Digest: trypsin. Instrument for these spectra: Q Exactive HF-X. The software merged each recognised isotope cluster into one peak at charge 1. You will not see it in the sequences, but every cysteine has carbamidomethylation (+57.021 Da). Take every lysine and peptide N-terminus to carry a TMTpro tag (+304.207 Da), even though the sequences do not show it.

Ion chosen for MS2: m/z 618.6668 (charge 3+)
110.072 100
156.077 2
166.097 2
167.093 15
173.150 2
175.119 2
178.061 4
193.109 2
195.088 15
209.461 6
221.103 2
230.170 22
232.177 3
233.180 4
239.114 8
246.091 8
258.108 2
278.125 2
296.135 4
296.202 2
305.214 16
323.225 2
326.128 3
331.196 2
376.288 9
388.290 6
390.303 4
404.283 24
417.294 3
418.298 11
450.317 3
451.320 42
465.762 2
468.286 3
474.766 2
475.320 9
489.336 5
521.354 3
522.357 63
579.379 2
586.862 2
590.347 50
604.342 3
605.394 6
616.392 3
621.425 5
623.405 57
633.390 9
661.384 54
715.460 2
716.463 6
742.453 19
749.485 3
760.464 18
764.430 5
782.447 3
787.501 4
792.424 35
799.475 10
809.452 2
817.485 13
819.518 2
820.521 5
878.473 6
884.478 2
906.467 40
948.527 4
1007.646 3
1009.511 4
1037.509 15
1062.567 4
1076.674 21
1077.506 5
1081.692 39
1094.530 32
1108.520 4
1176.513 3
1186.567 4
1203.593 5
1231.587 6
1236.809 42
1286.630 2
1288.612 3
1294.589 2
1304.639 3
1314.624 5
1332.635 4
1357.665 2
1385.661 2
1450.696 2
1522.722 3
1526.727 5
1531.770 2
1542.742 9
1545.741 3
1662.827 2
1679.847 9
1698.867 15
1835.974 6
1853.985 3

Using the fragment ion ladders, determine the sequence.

With m/z 618.6668 and charge 3+, the precursor has a neutral mass of 1852.979 Da.

y series, read from the C-terminus, beginning at water plus a proton (19.018):
y1 451.320: +432.302 = K(+304.21)
y2 522.357: +71.037 = A
y3 623.405: +101.048 = T
y4 760.464: +137.059 = H
y5 817.485: +57.021 = G
y6 948.527: +131.042 = M
y7 1062.567: +114.040 = N
Between the last y ion and the whole peptide (MH+): 791.42 = an unread stretch

In the b series, reading runs from the N-terminus and begins at a proton (1.007):
b1 404.283: +403.276 = V with the terminal +304.21
b2 475.320: +71.037 = A
b3 590.347: +115.027 = D
b4 661.384: +71.037 = A
b5 792.424: +131.040 = M
b6 906.467: +114.043 = N
b7 1037.509: +131.042 = M
b8 1094.530: +57.021 = G
b9 1231.587: +137.057 = H
b10 1332.635: +101.048 = T
MH+ minus water minus the last b ion: 503.34 = maybe A + K(+304.21); order not shown

The sequence assigned to this spectrum is VADAMNMGHTAK, and its computed mass is 1852.978 Da.

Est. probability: 99%
Annotation: imm. H = 110.072, y2+ = 522.357, y3+ = 623.405, b4+ = 661.384, b3+ = 590.347, y1+ = 451.320, b6+ = 906.467, b5+ = 792.424, b8+ = 1094.530, b1+ = 404.283, y4-H2O+ = 742.453, y4+ = 760.464, intact tag = 305.214, GH internal = 195.088, GH-CO internal = 167.093, b7+ = 1037.509, y5+ = 817.485, y5-H2O+ = 799.475, b2+ = 475.320, a1+ = 376.288, a4+ = 633.390, HT internal = 239.114, MN internal = 246.091, a6+ = 878.473, y3-H2O+ = 605.394, b9+ = 1231.587, a9+ = 1203.593, b10-H2O+ = 1314.624, a5+ = 764.430, b8-NH3+ = 1077.506, b10+ = 1332.635, a7+ = 1009.511, y7+ = 1062.567, y6+ = 948.527, GHT internal = 296.135, p+ = 1853.985, a10+ = 1304.639, MGH internal = 326.128, ADA internal = 258.108, y6-H2O++ = 465.762, HT-H2O internal = 221.103, y6++ = 474.766, b11-H2O+ = 1385.661, GHT-H2O internal = 278.125